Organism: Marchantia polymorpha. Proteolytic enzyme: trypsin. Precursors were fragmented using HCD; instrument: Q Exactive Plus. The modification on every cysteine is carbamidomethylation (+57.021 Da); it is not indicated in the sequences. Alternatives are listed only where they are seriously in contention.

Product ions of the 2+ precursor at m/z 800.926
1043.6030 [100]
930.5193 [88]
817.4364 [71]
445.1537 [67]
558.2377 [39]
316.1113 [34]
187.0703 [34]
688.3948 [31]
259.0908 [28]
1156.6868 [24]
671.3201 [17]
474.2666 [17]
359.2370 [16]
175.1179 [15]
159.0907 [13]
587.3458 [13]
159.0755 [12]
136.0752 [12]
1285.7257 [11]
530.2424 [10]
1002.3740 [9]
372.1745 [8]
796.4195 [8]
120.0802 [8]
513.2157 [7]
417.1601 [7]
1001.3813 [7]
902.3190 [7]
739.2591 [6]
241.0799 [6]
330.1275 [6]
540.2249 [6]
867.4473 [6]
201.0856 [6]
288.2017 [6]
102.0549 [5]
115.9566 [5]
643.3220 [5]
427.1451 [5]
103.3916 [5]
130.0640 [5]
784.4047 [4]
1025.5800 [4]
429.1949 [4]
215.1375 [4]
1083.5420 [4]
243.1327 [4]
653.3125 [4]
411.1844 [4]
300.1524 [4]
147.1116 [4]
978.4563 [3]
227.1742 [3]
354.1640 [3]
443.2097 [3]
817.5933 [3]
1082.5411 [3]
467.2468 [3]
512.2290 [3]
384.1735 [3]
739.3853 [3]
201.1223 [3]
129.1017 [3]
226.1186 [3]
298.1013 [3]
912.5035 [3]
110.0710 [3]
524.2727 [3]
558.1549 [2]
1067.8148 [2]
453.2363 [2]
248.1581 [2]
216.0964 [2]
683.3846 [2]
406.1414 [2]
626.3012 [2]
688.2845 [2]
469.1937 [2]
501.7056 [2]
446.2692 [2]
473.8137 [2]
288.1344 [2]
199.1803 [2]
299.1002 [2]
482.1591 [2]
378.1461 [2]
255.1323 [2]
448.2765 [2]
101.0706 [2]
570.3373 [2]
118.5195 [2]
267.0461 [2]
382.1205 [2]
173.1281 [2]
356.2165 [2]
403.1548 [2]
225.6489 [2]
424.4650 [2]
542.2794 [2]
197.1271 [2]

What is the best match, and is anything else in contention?
DAEEILIETLDALR 0.99

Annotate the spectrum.
102.0549: immonium E, 159.0755: a2, 175.1179: y1, 187.0703: b2, 197.1271: int. TL-H2O, 199.1803: int. IL-CO, 201.0856: int. AE, 215.1375: int. TL, 227.1742: int. IL, 241.0799: int. EE-H2O, 243.1327: int. EI, 259.0908: int. EE, 288.2017: y2, 298.1013: b3-H2O, 300.1524: int. LDA, 316.1113: b3, 330.1275: int. AEE, 354.1640: int. EEI-H2O, 356.2165: int. EIL, 359.2370: y3, 372.1745: int. EEI, 417.1601: a4, 427.1451: b4-H2O, 443.2097: int. AEEI, 445.1537: b4, 474.2666: y4, 530.2424: a5, 540.2249: b5-H2O, 558.2377: b5, 570.3373: y10-NH3^2, 587.3458: y5, 643.3220: a6, 653.3125: b6-H2O, 671.3201: b6, 688.3948: y6, 784.4047: b7, 817.4364: y7, 912.5035: y8-H2O, 930.5193: y8, 1043.6030: y9, 1156.6868: y10, 1285.7257: y11

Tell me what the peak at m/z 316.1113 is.
Ion b3 is the peak at m/z 316.1113: the first 3 residues (DAE), charge 1+.

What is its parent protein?
DnaJ homologue subfamily C GRV2/DNAJC13 N-terminal domain-containing protein (AXG93_857s1430, A0A176WCD4), residues 1726 to 1739 (not unique: other genes encoding it, 1).